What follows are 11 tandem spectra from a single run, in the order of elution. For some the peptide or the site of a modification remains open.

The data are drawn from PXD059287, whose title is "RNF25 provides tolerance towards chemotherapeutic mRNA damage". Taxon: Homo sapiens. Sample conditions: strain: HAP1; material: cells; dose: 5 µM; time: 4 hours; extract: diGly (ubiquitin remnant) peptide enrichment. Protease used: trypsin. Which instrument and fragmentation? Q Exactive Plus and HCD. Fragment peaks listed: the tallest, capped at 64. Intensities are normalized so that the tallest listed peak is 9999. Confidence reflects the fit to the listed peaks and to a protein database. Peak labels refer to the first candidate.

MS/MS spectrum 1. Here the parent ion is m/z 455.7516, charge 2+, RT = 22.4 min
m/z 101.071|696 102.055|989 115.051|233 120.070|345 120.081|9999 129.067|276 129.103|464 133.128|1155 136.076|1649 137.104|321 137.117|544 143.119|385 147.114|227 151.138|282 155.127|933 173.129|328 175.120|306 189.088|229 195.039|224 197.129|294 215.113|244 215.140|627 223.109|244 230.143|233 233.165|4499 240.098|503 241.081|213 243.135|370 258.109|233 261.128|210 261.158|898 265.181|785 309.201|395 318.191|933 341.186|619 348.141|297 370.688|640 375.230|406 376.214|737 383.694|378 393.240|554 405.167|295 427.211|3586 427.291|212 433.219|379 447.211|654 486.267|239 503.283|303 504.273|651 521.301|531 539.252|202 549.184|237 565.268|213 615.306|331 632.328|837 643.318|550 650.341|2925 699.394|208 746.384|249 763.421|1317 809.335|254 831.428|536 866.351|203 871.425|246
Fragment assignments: imm(Q) = 101.071, imm(E) = 102.055, imm(F) = 120.081, y1-H2O+ = 133.128, y1+ = 151.138, int(LE-CO) = 215.140, a2+ = 233.165, int(EQ-H2O) = 240.098, int(LE) = 243.135, int(EQ) = 258.109, b2+ = 261.158, y2+ = 265.181, y3-H2O+ = 375.230, y3-NH3+ = 376.214, y3+ = 393.240, y4-NH3+ = 504.273, y4+ = 521.301, y5-H2O+ = 632.328, y5+ = 650.341, y6+ = 763.421
Proposed sequence: FLEQQNK(+4)
Match probability: 99%
Next best: none close

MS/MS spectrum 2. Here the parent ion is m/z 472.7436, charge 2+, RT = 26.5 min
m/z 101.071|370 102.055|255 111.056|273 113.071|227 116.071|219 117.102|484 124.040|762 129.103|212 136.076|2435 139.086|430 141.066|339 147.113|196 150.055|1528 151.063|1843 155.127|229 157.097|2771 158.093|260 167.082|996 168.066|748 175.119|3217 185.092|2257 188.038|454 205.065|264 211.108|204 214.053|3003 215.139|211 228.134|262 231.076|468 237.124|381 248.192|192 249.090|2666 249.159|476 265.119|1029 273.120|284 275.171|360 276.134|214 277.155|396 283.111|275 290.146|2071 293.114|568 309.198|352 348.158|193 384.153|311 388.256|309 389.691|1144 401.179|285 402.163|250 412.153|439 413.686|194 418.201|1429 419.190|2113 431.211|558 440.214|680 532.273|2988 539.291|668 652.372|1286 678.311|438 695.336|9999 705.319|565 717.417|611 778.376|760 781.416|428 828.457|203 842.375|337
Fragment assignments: imm(Q) = 101.071, imm(E) = 102.055, imm(Y) = 136.076, a2+ = 265.119, b2+ = 293.114, y2+ = 309.198, y4+ = 539.291, y5+ = 652.372, y6+ = 781.416
Proposed sequence: YEITEQR(+6)
Match probability: 65%
Next best: something else (35%)

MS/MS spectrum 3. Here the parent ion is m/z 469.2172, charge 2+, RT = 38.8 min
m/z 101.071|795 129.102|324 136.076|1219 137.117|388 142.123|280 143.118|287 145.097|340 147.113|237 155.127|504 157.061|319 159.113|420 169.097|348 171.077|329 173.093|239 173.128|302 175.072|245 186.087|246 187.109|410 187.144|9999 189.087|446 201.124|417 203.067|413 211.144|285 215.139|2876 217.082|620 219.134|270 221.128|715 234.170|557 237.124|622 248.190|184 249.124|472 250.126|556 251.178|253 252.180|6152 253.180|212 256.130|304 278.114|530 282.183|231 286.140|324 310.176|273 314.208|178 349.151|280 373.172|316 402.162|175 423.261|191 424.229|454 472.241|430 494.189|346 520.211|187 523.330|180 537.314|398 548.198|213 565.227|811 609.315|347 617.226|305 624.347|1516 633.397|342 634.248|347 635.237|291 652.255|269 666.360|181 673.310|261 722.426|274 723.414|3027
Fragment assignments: no assignments
Proposed sequence: no confident match

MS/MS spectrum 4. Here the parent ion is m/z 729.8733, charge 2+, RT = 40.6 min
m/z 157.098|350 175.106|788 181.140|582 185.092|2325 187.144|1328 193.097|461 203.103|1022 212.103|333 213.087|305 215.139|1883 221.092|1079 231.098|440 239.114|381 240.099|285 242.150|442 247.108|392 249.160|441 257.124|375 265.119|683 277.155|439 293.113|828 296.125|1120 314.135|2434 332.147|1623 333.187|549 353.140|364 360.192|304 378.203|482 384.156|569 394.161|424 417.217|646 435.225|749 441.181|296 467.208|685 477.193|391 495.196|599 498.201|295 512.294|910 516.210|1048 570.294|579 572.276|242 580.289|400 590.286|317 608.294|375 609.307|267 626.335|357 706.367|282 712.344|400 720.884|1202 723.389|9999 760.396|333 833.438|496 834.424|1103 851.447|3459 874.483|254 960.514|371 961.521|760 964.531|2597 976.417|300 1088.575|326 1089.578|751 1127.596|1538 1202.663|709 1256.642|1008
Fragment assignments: a2+ = 175.106, y1+ = 181.140, b2-H2O+ = 185.092, b2+ = 203.103, int(PN) = 212.103, int(TE-H2O) = 213.087, int(TE) = 231.098, int(LQ) = 242.150, int(YL-CO) = 249.160, int(EY-CO) = 265.119, int(YL) = 277.155, int(EY) = 293.113, b3-H2O+ = 314.135, b3+ = 332.147, int(TEY) = 394.161, y4+ = 512.294, b5-H2O+ = 590.286, b5+ = 608.294, y5-NH3+ = 609.307, y5+ = 626.335, y6-NH3+ = 706.367, y6+ = 723.389, y7-NH3+ = 834.424, y7+ = 851.447, y8+ = 964.531, y9+ = 1127.596, y10+ = 1256.642
Proposed sequence: TTEYLQPNPAYR(+6)
Match probability: 99%
Next best: none close

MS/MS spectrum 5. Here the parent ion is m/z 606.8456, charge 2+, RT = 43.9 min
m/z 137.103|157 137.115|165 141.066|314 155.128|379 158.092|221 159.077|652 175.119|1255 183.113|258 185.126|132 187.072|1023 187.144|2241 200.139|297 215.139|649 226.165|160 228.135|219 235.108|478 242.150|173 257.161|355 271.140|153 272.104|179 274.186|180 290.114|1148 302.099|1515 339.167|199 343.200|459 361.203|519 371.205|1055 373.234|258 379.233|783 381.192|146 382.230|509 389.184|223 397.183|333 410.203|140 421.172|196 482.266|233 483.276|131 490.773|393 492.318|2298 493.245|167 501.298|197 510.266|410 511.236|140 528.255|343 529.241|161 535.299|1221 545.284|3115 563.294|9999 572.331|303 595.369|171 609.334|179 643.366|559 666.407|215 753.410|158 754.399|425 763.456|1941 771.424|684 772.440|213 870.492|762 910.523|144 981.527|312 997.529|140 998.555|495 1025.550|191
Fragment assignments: y1+ = 155.128, a2+ = 187.144, b2+ = 215.139, y2+ = 226.165, b3+ = 343.200, y3+ = 373.234, y4+ = 501.298, y5+ = 572.331, y6+ = 643.366, y7-NH3+ = 754.399, y7+ = 771.424, y8+ = 870.492, y9-NH3+ = 981.527, y9+ = 998.555
Proposed sequence: TLQVQAAQFAK(+8)
Match probability: 99%
Next best: none close

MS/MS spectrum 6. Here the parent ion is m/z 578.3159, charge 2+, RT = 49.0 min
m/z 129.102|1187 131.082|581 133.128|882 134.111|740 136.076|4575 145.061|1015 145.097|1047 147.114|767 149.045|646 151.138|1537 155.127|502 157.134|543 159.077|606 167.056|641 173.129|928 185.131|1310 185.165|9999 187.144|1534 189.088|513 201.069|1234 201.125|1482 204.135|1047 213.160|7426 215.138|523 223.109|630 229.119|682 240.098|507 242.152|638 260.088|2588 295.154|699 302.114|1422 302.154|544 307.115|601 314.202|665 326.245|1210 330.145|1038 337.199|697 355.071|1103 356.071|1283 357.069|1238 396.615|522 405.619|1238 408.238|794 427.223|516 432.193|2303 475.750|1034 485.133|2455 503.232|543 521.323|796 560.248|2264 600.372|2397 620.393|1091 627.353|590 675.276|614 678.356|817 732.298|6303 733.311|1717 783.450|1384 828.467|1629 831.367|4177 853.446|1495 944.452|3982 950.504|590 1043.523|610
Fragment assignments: y1-H2O+ = 133.128, y1-NH3+ = 134.111, imm(Y) = 136.076, b2+ = 145.061, y1+ = 151.138, b3+ = 260.088, y3+ = 337.199, y4+ = 408.238, y5+ = 521.323, y6+ = 620.393, y7+ = 783.450
Proposed sequence: SGDLYVLAADK(+4)
Match probability: 98%
Next best: none close

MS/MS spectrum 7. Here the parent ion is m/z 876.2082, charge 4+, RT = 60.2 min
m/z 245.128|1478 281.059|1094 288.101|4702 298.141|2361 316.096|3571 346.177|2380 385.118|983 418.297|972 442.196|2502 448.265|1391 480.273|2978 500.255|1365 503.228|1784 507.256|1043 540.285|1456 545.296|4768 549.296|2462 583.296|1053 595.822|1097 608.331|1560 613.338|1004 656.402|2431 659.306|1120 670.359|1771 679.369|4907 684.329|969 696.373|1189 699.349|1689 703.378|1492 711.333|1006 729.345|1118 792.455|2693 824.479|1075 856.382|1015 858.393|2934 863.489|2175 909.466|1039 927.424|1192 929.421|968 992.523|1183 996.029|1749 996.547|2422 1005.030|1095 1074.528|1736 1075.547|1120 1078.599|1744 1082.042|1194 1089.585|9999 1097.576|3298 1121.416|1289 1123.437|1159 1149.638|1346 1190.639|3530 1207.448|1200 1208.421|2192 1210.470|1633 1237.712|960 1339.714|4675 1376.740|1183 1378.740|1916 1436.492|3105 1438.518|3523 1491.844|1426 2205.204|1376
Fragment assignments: int(PF) = 245.128, int(EPA) = 298.141, int(PFT) = 346.177, int(PTDQ) = 442.196, b9++ = 448.265, y5+ = 480.273, b11-H2O++ = 540.285, y11++ = 545.296, b11++ = 549.296, y12++ = 595.822, y6+ = 608.331, b6+ = 656.402, int(PFTPTD) = 659.306, b13++ = 670.359, y7+ = 679.369, y8+ = 792.455, b8+ = 824.479, y9+ = 863.489, y18++ = 909.466, y10+ = 992.523, y21++ = 1082.042, y11+ = 1089.585, b11+ = 1097.576, y12+ = 1190.639, b13+ = 1339.714, y14+ = 1376.740
Proposed sequence: TPK(+4)PVEPAASDLEPFTPTDQSVTPEAIAQGGQSK(+4)
Match probability: 90%
Next best: none close

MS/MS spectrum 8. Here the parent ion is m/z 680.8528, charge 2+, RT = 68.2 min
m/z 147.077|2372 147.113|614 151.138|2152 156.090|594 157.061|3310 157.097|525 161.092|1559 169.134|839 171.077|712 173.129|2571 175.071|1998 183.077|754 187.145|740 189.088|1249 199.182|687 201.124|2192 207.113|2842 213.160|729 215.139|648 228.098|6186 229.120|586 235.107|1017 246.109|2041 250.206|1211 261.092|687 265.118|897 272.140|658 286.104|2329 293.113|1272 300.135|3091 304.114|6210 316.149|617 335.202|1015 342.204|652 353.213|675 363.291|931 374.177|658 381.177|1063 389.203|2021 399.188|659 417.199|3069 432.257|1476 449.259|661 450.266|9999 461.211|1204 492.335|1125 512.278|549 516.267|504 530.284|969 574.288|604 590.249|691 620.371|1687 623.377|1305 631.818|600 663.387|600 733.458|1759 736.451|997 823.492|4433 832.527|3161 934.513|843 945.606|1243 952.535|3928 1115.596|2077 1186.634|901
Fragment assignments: a2+ = 147.077, y1+ = 151.138, b2-H2O+ = 157.061, b2+ = 175.071, b3-H2O+ = 228.098, b3+ = 246.109, y2+ = 250.206, int(EIV) = 342.204, y3+ = 363.291, int(LME) = 374.177, y4+ = 492.335, y5+ = 623.377, y7+ = 823.492, y8+ = 952.535, y9+ = 1115.596, y10+ = 1186.634
Proposed sequence: SSAYESLMEIVK(+4)
Match probability: 99%
Next best: none close

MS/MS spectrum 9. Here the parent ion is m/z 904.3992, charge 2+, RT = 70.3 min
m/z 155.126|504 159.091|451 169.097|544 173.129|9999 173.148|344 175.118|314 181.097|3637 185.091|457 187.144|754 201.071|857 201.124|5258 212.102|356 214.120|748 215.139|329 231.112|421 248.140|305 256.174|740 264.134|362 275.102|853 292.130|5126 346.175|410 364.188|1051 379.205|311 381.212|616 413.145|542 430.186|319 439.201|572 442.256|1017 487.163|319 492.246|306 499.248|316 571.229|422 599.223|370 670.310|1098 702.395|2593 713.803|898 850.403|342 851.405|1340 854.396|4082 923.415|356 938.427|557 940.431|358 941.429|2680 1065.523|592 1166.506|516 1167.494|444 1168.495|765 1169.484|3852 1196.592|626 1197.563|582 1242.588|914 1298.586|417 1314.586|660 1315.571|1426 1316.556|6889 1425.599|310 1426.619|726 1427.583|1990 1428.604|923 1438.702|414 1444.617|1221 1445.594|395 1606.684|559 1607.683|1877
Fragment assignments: y1+ = 155.126, imm(W) = 159.091, a2+ = 173.129, int(SP) = 185.091, b2+ = 201.124, y2+ = 256.174, int(YQ-CO) = 264.134, int(YQ) = 292.130, b3-H2O+ = 346.175, b3+ = 364.188, int(YQF) = 439.201, y3+ = 442.256, b4+ = 492.246, y4+ = 670.310, y10-H2O++ = 713.803, y6+ = 854.396, y7-H2O+ = 923.415, y7+ = 941.429, y8+ = 1169.484, y9+ = 1316.556, y10-H2O+ = 1426.619, y10-NH3+ = 1427.583, y10+ = 1444.617, y11+ = 1607.683
Proposed sequence: TVYQFC[+125.0477]SPSC[+125.0477]WTK[+8.0142]
Match probability: 90%
Next best: none close

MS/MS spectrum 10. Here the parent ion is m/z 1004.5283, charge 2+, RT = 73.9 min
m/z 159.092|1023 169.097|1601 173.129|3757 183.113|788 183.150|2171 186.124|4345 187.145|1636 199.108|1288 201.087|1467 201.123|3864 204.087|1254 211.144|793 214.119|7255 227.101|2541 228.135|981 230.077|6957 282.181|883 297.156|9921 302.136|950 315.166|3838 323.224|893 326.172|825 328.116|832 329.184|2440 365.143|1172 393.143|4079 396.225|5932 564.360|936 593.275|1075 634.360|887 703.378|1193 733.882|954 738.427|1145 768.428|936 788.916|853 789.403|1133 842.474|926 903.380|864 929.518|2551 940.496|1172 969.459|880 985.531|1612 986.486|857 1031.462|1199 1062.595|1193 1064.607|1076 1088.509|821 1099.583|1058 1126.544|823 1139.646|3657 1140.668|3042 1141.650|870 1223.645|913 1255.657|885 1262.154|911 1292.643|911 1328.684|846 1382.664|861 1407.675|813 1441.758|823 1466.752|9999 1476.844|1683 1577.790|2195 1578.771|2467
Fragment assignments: int(VT-CO) = 173.129, int(VT-H2O) = 183.113, int(PI-CO) = 183.150, a2+ = 186.124, int(VT) = 201.123, int(PI) = 211.144, b2+ = 214.119, int(VQ) = 228.135, b3-H2O+ = 297.156, b3+ = 315.166, y3+ = 323.224, int(DPI) = 326.172, int(PDD) = 328.116, int(TVQ) = 329.184, b4-H2O+ = 396.225, y5+ = 564.360, y13++ = 733.882, y14-H2O++ = 788.916, y14-NH3++ = 789.403, y7+ = 842.474, y8+ = 929.518, y10+ = 1139.646, y13+ = 1466.752, y14-NH3+ = 1577.790
Proposed sequence: NVTVQPDDPISFMQLTAK(+4)
Match probability: 90%
Next best: none close

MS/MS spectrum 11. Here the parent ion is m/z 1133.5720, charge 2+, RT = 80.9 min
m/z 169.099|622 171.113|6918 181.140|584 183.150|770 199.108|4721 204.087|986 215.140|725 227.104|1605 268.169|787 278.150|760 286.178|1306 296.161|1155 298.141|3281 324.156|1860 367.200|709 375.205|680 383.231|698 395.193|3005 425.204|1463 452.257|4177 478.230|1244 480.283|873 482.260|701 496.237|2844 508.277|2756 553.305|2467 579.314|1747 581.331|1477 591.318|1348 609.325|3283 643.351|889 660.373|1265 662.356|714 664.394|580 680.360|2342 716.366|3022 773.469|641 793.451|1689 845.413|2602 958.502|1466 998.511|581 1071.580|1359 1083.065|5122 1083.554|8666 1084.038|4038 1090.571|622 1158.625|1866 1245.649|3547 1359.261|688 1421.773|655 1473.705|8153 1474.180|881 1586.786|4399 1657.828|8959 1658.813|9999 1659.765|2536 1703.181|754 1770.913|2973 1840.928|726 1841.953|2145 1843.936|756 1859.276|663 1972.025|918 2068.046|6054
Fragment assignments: a2+ = 171.113, y1+ = 181.140, b2+ = 199.108, int(PE) = 227.104, y2+ = 268.169, b3-H2O+ = 278.150, b3+ = 296.161, int(PEA) = 298.141, int(PPE) = 324.156, int(PPEA) = 395.193, b4+ = 425.204, y4+ = 452.257, b5-H2O+ = 478.230, int(PEAIA) = 482.260, b5+ = 496.237, int(PPEAI) = 508.277, y5+ = 553.305, int(PPEAIA) = 579.314, a6+ = 581.331, b6-H2O+ = 591.318, b6+ = 609.325, b7-H2O+ = 662.356, b7+ = 680.360, y6+ = 716.366, b8+ = 793.451, y7+ = 845.413, y8+ = 958.502, y9+ = 1071.580, y19++ = 1083.065, y10+ = 1158.625, y11+ = 1245.649, y12+ = 1473.705, y13+ = 1586.786, y14+ = 1657.828, y15+ = 1770.913, y16+ = 1841.953, y18+ = 2068.046
Proposed sequence: TPPEAIALC[+125.0477]SSLLEYTPSSR[+6.0201]
Match probability: 90%
Next best: none close